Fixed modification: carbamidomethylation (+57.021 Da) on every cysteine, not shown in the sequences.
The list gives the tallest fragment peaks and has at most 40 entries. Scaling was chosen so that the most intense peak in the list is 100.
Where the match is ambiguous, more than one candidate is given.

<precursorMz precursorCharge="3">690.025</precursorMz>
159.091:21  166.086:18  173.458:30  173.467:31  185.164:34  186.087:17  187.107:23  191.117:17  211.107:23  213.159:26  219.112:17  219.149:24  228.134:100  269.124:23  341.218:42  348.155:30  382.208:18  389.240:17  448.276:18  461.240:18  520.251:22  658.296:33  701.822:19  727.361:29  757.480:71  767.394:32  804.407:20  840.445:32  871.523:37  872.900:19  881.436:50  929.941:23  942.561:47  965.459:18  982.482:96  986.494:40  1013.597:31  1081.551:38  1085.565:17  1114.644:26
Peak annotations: 228.134 b2, 982.482 y8, 881.436 y7, 341.218 b3, 1081.551 y9, 840.445 b8, 767.394 y6, 727.361 b7, 211.107 b2-NH3, 965.459 y8-NH3, 389.240 y3
Likeliest peptide: VQIVGDDLFVTNTNYLEK, probability 99%
Matched intensity: 38%
Backbone bonds with an ion: 9 of 17
Measured neutral mass: 2067.053 Da

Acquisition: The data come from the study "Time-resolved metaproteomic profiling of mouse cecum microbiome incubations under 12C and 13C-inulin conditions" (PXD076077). Proteolysis was carried out with trypsin. The measurements used Orbitrap Fusion as the mass spectrometer and HCD for fragmentation.